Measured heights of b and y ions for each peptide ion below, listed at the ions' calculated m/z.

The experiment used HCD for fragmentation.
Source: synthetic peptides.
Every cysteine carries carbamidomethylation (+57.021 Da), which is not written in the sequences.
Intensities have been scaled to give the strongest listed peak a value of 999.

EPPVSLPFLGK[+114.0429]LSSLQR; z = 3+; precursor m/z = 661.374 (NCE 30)
```
(175.119,50) y1
(227.103,50) b2
(303.178,40) y2
(416.262,30) y3
(473.277,50) y7++
(501.788,90) y8++
(503.294,100) y4
(558.330,80) y9++
(590.326,290) y5
(631.864,30) y10++
(680.391,999) y11++
(703.410,240) y6
(736.933,230) y12++
(780.449,180) y13++
(829.983,50) y14++
(867.461,10) b8
(878.509,400) y15++
(945.548,40) y7
(1002.569,220) y8
(1115.653,60) y9
(1262.722,30) y10
(1359.774,130) y11
```

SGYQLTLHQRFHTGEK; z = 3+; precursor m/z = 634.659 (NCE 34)
```
(145.061,133) b2
(147.113,386) y1
(286.145,213) y5++
(308.124,186) b3
(333.177,226) y3
(434.225,306) y4
(436.183,120) b4
(501.759,67) y8++
(570.289,413) y9++
(571.283,120) y5
(626.831,200) y10++
(677.355,719) y11++
(718.352,53) y6
(733.897,999) y12++
(797.926,586) y13++
(874.453,120) y7
(907.968,80) y15++
(1002.512,186) y8
(1139.570,186) y9
```

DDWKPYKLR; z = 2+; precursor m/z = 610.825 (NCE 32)
```
(175.119,90) y1
(231.061,20) b2
(288.203,20) y2
(338.711,30) y5++
(402.758,70) y6++
(416.298,10) y3
(417.140,30) b3
(495.798,130) y7++
(553.311,40) y8++
(579.361,30) y4
(676.414,999) y5
(804.509,120) y6
(990.588,10) y7
```

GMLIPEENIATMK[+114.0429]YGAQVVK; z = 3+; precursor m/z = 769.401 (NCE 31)
```
(147.113,70) y1
(189.069,430) b2
(246.181,80) y2
(302.153,999) b3
(345.250,40) y3
(415.237,90) b4
(473.308,30) y4
(503.788,20) y8++
(544.345,20) y5
(601.367,160) y6
(619.832,20) y10++
(764.430,210) y7
(768.914,30) y13++
(833.435,50) y14++
(946.483,839) y16++
(997.502,20) b9
(1003.025,80) y17++
(1006.568,140) y8
(1137.609,100) y9
(1238.656,130) y10
(1309.693,200) y11
(1422.777,20) y12
(1536.820,20) y13
```

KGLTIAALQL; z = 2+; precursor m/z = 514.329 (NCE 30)
```
(132.102,180) y1
(260.160,130) y2
(292.692,40) b6++
(299.208,30) b3
(328.211,100) b7++
(373.245,20) y3
(384.753,50) b8++
(400.255,30) b4
(513.340,90) b5
(584.377,190) b6
(655.414,999) b7
(768.498,539) b8
(896.556,190) b9
```